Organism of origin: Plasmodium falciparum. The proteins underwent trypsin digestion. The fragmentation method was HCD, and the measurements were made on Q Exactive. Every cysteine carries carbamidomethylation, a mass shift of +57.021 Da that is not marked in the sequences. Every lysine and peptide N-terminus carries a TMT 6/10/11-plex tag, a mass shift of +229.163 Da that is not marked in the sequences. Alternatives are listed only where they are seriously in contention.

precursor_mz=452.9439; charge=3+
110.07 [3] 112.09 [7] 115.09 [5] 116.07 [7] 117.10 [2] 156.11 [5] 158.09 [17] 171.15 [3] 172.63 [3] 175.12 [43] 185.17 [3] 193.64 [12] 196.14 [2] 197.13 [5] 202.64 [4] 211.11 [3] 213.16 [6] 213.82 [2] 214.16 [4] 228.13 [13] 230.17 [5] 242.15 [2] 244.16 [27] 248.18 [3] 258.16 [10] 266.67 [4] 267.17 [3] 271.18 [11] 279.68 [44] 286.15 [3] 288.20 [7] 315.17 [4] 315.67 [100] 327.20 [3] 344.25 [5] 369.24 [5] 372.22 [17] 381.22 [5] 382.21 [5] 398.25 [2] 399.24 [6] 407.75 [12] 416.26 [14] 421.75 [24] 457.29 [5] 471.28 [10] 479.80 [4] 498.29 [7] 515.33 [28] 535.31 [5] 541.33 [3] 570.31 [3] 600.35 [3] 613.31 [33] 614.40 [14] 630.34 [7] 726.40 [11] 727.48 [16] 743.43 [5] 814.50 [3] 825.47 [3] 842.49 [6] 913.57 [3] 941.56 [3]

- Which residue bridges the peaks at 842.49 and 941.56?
  A residue mass of 99.07, that of valine (V), matches the observed gap of 99.07.

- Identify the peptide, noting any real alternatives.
  REDLVVQIR [very high, 99%]

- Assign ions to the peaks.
  175.12 is y1 | 288.20 is y2 | 416.26 is y3 | 515.33 is y4 | 614.40 is y5 | 727.48 is y6 | 193.64 is b1++ | 258.16 is b2++ | 630.34 is b3 | 315.67 is b3++ | 743.43 is b4 | 372.22 is b4++ | 842.49 is b5 | 421.75 is b5++ | 941.56 is b6 | 471.28 is b6++ | 535.31 is b7++ | 158.09 is y1-NH3 | 271.18 is y2-NH3 | 398.25 is y3-H2O | 399.24 is y3-NH3 | 498.29 is b2-NH3 | 613.31 is b3-NH3 | 726.40 is b4-NH3 | 825.47 is b5-NH3 | 814.50 is a5 | 913.57 is a6 | 185.17 is internal LV-CO | 213.16 is internal LV | 214.16 is internal QI-CO | 228.13 is internal VQ | 242.15 is internal QI | 327.20 is internal VVQ | 112.09 is immonium R-NH3 | 230.17 is intact tag

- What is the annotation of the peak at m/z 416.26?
  The ion at m/z 416.26 is y3, corresponding to the last 3 residues (QIR), charge 1+.

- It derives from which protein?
  Importin subunit alpha (Q7KAV0), residues 23 to 31.

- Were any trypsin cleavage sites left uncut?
  1 altogether: after R1.